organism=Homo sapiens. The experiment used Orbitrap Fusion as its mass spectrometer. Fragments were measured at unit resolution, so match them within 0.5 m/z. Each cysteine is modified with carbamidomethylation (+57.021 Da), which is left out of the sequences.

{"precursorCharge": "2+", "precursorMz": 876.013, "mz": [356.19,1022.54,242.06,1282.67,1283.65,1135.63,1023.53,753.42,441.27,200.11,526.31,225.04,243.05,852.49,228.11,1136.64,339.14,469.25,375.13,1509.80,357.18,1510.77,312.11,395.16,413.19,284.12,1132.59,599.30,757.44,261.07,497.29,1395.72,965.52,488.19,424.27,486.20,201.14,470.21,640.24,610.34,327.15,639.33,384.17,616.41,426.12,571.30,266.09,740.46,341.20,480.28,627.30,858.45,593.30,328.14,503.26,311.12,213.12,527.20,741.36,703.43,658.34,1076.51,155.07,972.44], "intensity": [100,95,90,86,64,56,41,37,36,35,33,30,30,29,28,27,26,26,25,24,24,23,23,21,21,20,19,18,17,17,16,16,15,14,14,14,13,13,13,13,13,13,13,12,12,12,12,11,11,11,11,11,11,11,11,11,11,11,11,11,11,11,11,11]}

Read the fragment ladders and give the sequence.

From precursor m/z 876.013 and charge 2+, the neutral mass comes to 1750.011 Da.

y series read C-terminus first; origin at water plus a proton (19.018):
y 155.07: +136.05 = a gap (residues unknown)
y 284.12: +129.05 = E
y 413.19: +129.07 = E
y 526.31: +113.12 = L/I
y 639.33: +113.02 = L/I
y 753.42: +114.09 = N
y 852.49: +99.07 = V
y 965.52: +113.03 = L/I
y 1022.54: +57.02 = G
y 1135.63: +113.09 = L/I
y 1282.67: +147.04 = F
y 1395.72: +113.05 = L/I
y 1509.80: +114.08 = N
Gap from the last y ion to MH+: 241.22 = tentatively K/Q + L/I, order unknown

b series, read from the N-terminus, starting from a proton (1.007):
b2 242.06: +241.05 = tentatively K/Q + L/I, order unknown
b3 356.19: +114.13 = N
b4 469.25: +113.06 = L/I
b5 616.41: +147.16 = F

That gives [241.05]NLFLGLVNLLEE[136.05]; these steps do not settle the rest. L = Leu or Ile.

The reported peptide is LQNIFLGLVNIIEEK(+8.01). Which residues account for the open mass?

The gap of 241.05 is LQ, calculated 241.143.
The gap of 136.05 is K(+8.01), calculated 136.109.
Whole peptide: calculated 1750.012 Da, measured 1750.011.

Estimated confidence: 0.99
Fragment assignments: 155.07: y1+ | 284.12: y2+ | 413.19: y3+ | 526.31: y4+ | 639.33: y5+ | 753.42: y6+ | 852.49: y7+ | 965.52: y8+ | 1022.54: y9+ | 1135.63: y10+ | 1282.67: y11+ | 1395.72: y12+ | 1509.80: y13+ | 242.06: b2+ | 356.19: b3+ | 469.25: b4+ | 616.41: b5+ | 266.09: y2-H2O+ | 395.16: y3-H2O+ | 225.04: b2-NH3+ | 339.14: b3-NH3+ | 599.30: b5-NH3+ | 441.27: a4+ | 357.18: b3+ isotope | 527.20: y4+ isotope | 1023.53: y9+ isotope | 1136.64: y10+ isotope | 1283.65: y11+ isotope | 1510.77: y13+ isotope